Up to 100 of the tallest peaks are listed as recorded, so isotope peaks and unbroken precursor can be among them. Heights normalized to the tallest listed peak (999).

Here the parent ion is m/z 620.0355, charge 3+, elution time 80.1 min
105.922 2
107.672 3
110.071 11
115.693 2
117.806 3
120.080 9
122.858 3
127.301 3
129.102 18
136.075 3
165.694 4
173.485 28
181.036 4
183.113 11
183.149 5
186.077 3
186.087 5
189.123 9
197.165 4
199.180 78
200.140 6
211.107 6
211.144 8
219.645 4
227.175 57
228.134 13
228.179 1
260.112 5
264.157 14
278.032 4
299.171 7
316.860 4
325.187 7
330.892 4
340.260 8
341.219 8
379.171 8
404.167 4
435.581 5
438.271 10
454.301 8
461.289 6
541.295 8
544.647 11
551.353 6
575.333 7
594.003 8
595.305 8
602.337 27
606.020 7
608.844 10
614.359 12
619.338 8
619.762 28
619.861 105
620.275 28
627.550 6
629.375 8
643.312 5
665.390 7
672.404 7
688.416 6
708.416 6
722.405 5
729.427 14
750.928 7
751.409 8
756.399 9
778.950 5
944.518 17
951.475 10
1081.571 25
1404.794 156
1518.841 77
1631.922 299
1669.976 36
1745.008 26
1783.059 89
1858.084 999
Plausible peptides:
1. LLLNPLLHGSAGGKQGLLG: secure
Chemical formula: C84H144N24O23
Theoretical neutral mass: 1857.0836 Da
Cleavages seen: 12 of 18
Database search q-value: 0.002
Protein match: Ribonucleoprotein PTB-binding 1 (RAVER1, Q8IY67)
Protein's organism: Homo sapiens
Neutral mass: 1857.085 Da
Identified fragments: 189.123 is y2 +LG; 672.404 is y7; 729.427 is y8 +G; 944.518 is y11 +GSA; 1081.571 is y12 +H; 541.295 is y12^2+; 1404.794 is y15 +PLL; 1518.841 is y16 +N; 1631.922 is y17 +L; 544.647 is y17^3+; 1745.008 is y18 +L; 227.175 is b2 +LL; 340.260 is b3 +L; 454.301 is b4 +N; 551.353 is b5 +P; 778.950 is b16^2+; 1669.976 is b17 +L; 1783.059 is b18 +L; 341.219 is y4-18; 751.409 is y16-17^2+; 199.180 is a2; 614.359 is precursor-17^3+; 1858.084 is precursor; 183.149 is internal PL-28; 186.087 is internal QG; 200.140 is internal LN-28; 211.144 is internal PL; 228.134 is internal LN; 299.171 is internal QGL; 325.187 is internal LNP; 438.271 is internal LLNP; 461.289 is internal PLLH; 110.071 is immonium H; 228.179 is b2 isotope

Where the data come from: Species: Homo sapiens. Sample details: run type: fraction series; strain: SK-N-MC expressing HLA-A*02:01; material: cells; health: Ewing sarcoma; treatment: untreated; extract: HLA class I peptides (bb7.2 immunoprecipitation); fraction: 5. Digestion protocol: none (no protease). The data come from Orbitrap Fusion.